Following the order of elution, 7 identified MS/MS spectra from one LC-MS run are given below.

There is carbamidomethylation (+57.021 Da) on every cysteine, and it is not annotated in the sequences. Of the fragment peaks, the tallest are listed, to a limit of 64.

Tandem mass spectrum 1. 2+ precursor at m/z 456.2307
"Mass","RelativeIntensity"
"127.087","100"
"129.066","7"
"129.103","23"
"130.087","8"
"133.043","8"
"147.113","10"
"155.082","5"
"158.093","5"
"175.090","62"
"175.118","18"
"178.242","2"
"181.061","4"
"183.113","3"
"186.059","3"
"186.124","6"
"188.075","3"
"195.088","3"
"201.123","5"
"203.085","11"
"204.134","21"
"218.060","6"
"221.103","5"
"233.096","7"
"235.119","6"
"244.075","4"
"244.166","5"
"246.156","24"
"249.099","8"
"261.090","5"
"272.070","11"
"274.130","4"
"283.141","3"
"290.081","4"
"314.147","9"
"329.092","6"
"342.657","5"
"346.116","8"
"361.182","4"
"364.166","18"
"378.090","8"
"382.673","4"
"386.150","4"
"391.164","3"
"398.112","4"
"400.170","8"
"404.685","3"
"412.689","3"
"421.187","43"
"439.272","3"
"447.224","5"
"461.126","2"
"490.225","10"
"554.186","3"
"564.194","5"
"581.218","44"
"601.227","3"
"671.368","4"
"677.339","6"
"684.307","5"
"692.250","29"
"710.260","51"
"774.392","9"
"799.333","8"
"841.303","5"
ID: HPGQVMSR (very likely)
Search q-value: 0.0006
Labelled peaks: {"175.118": "y1+ +R", "677.339": "y6+", "774.392": "y7+ +P", "235.119": "b2+ +HP", "158.093": "y1-NH3+", "274.130": "b3-H2O+", "447.224": "p-H2O++"}
Further peaks fit a co-eluting peptide: AMECGCGK, charge 2, m/z 456.67; its peaks: y1+ 147.113, b2+ 203.085, y2+ 204.134, y3+ 364.166, y4+ 421.187, y5+ 581.218, y6+ 710.260, y7+ 841.303

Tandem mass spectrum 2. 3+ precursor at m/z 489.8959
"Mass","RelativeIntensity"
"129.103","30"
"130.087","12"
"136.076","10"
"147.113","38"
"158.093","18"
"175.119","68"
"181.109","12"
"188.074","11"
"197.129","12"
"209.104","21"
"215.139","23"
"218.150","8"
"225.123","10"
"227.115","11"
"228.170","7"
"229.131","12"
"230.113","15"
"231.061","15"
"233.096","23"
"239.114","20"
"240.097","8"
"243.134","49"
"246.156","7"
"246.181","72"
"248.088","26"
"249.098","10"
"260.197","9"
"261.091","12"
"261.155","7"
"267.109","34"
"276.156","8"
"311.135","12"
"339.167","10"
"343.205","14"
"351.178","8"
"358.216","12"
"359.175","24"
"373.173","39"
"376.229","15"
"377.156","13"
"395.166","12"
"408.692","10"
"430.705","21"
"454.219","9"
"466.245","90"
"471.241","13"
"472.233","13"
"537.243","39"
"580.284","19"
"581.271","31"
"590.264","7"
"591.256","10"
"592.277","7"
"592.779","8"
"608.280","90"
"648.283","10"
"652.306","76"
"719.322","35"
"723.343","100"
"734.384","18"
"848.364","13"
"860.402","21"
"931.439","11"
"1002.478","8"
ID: HEQAAAHAADGYAR (near certain)
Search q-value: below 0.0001
Labelled peaks: {"175.119": "y1+ +R", "246.156": "y2+ +A", "466.245": "y4+ +GY", "581.271": "y5+ +D", "652.306": "y6+ +A", "723.343": "y7+ +A", "860.402": "y8+ +H", "430.705": "y8++", "931.439": "y9+ +A", "1002.478": "y10+ +A", "267.109": "b2+ +HE", "395.166": "b3+ +Q", "537.243": "b5+ +AA", "608.280": "b6+ +A", "373.173": "b7++ +H", "408.692": "b8++ +A", "158.093": "y1-NH3+", "229.131": "y2-NH3+", "592.779": "y12-NH3++", "249.098": "b2-H2O+", "377.156": "b3-H2O+", "590.264": "b6-H2O+", "591.256": "b6-NH3+", "239.114": "a2+", "580.284": "a6+", "181.109": "int(AH-CO)", "209.104": "int(AH)", "351.178": "int(AAAH)", "136.076": "Imm-Y"}

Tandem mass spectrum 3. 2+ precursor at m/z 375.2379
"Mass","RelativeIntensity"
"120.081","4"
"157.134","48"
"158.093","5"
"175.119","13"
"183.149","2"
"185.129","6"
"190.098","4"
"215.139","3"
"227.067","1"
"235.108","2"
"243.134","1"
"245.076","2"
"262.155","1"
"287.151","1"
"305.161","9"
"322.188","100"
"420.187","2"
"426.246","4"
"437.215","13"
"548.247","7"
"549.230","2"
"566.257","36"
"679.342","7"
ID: LPLPGPR (very likely)
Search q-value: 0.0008
Labelled peaks: {"175.119": "y1+ +R", "426.246": "y4+ +PGP", "158.093": "y1-NH3+", "183.149": "a2+"}

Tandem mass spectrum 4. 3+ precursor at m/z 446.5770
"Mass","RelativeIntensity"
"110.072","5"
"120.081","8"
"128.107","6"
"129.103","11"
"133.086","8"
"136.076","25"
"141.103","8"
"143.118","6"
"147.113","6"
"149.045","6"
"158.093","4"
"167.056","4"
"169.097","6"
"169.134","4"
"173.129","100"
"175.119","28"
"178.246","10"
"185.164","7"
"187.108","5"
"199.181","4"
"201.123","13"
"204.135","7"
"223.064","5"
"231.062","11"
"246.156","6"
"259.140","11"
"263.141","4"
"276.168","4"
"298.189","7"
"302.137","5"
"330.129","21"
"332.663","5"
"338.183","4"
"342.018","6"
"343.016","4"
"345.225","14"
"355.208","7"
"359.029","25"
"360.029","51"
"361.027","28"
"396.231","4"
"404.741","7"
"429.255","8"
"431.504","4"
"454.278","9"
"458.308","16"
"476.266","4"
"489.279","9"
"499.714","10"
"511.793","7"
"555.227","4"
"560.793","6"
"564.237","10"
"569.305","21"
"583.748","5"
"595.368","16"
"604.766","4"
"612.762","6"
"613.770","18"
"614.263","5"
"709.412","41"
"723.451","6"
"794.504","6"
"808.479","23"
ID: TVDDVVNHLVAR (near certain)
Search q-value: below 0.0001
Taxon: Moorella thermoacetica
Labelled peaks: {"175.119": "y1+ +R", "246.156": "y2+ +A", "345.225": "y3+ +V", "458.308": "y4+ +L", "595.368": "y5+ +H", "298.189": "y5++", "709.412": "y6+ +N", "355.208": "y6++", "808.479": "y7+ +V", "404.741": "y7++", "454.278": "y8++ +V", "511.793": "y9++ +D", "569.305": "y10++ +D", "201.123": "b2+ +TV", "158.093": "y1-NH3+", "396.231": "y7-NH3++", "560.793": "y10-NH3++", "173.129": "a2+", "231.062": "int(DD)", "330.129": "int(VDD)", "110.072": "Imm-H"}

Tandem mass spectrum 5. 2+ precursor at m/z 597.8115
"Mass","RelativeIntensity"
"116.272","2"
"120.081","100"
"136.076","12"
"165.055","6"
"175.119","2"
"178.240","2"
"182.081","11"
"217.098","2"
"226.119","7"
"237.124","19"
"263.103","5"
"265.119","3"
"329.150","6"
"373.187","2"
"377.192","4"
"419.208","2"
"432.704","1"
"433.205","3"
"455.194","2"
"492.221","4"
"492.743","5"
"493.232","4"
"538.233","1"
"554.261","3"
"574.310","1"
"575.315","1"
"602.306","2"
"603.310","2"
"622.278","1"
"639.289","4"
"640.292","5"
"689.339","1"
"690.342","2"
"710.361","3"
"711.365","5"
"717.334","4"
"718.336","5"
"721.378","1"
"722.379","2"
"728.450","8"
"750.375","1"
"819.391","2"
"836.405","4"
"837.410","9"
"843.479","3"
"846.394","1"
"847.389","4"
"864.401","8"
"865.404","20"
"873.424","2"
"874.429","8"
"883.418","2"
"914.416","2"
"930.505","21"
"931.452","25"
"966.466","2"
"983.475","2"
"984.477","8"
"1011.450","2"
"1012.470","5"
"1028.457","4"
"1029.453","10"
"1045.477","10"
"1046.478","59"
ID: TYSDMPLLVR (very likely)
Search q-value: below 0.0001
Labelled peaks: {"175.119": "y1+ +R", "728.450": "y6+", "843.479": "y7+ +D", "930.505": "y8+ +S", "265.119": "b2+ +TY", "237.124": "a2+", "136.076": "Imm-Y"}

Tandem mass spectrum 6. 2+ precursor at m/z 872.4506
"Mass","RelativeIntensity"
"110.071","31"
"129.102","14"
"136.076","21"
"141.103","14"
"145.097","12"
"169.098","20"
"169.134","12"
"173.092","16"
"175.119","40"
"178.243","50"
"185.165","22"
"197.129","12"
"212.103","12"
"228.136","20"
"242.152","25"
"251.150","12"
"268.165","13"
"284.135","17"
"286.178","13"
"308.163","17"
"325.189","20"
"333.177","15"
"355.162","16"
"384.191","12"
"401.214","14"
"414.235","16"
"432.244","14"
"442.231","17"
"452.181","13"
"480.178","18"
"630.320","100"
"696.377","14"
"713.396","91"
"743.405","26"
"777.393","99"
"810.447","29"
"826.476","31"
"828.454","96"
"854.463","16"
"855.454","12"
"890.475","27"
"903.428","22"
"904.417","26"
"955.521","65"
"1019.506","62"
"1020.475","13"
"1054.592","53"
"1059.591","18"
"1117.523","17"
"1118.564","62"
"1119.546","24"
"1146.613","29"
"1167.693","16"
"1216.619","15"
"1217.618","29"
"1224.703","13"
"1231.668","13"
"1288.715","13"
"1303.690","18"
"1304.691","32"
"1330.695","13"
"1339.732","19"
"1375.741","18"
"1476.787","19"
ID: INNNGLVEIPM(+15.99)GTSLR (very likely)
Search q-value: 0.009
Labelled peaks: {"175.119": "y1+ +R", "777.393": "y7+", "890.475": "y8+ +I", "1019.506": "y9+ +E", "1231.668": "y11+ +LV", "228.136": "b2+ +IN", "713.396": "y7-CH4SO+", "826.476": "y8-CH4SO+", "955.521": "y9-CH4SO+", "1054.592": "y10-CH4SO+"}

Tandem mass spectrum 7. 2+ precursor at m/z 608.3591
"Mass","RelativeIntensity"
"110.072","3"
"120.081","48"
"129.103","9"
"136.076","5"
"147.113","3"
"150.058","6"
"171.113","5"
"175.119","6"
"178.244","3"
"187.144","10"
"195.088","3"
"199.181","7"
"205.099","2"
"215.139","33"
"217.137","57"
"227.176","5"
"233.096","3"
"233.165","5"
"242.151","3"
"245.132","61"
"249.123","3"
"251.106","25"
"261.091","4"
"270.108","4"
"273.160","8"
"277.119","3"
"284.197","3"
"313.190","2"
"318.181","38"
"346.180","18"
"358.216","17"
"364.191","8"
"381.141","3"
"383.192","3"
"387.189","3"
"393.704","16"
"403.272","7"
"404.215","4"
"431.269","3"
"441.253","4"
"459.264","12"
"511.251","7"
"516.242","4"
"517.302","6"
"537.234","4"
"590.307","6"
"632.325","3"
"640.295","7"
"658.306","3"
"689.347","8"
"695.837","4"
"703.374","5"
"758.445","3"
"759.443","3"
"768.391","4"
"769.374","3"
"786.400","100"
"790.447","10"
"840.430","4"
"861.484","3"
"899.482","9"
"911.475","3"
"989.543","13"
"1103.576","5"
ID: LLGAAPELYIR (very likely)
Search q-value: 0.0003
Labelled peaks: {"175.119": "y1+ +R", "790.447": "y6+", "861.484": "y7+ +A", "989.543": "y9+ +GA", "227.176": "b2+ +LL", "284.197": "b3+ +G", "199.181": "a2+", "136.076": "Imm-Y"}
Further peaks fit a co-eluting peptide: LGFLPGDLQEK, charge 2, m/z 608.84; its peaks: y1+ 147.113, b2+ 171.113, b3+ 318.181, y3+ 404.215, b4+ 431.269, y4+ 517.302, y5+ 632.325, y6+ 689.347, y7+ 786.400, y8+ 899.482, y10+ 1103.576

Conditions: organism=Moorella thermoacetica ATCC 39073. Recorded for this sample: strain: ATCC 39073. The protease here was trypsin. Mass spectrometer Orbitrap Fusion Lumos, fragmentation HCD.